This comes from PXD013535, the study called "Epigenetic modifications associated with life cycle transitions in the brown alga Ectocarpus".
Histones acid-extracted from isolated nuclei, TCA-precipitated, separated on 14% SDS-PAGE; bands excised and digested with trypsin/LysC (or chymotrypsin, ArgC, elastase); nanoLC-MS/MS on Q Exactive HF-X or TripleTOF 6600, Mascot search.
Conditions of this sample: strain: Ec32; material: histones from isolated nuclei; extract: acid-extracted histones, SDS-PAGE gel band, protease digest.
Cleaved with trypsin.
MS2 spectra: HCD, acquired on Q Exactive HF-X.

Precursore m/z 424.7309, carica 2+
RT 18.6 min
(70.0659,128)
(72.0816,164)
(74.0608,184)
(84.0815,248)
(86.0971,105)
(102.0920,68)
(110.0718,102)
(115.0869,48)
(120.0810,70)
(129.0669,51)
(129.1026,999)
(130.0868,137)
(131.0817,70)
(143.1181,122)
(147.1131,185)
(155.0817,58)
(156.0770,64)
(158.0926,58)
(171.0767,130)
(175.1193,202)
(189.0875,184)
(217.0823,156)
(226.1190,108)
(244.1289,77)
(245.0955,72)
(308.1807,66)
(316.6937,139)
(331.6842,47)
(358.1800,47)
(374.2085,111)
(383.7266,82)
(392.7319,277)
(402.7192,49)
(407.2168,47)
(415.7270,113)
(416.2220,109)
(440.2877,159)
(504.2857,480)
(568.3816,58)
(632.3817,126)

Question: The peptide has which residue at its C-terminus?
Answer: K = lysine.

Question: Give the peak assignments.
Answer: {"y1 +K": 147.1131, "y4 +PM[Oxidation]L": 504.2857, "y5 +K": 632.3817, "y5++": 316.6937, "y6++ +D": 374.2085, "b2 +TD": 217.0823, "y1-H2O": 129.1026, "y1-NH3": 130.0868, "y4-CH4SO": 440.2877, "y5-CH4SO": 568.3816, "y5-NH3++": 308.1807, "a1": 74.0608, "a2": 189.0875, "precursor-CH4SO++": 392.7319, "precursor-H2O++": 415.7270, "precursor-NH3++": 416.2220, "internal-DK": 244.1289, "internal-PM[Oxidation]": 245.0955, "internal-PM[Oxidation]L": 358.1800, "imm P": 70.0659, "imm K-NH3": 84.0815, "imm L/I": 86.0971}

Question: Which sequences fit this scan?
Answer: TDKPM[Oxidation]LK [99%]

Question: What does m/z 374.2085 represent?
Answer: At m/z 374.2085 the ion is y6++, which denotes the last 6 residues (DKPMLK), charge 2+.

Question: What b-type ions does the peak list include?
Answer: b2.

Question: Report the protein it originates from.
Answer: Uncharacterized protein (Esi_0092_0010, D7G8U3), residues 175 to 181.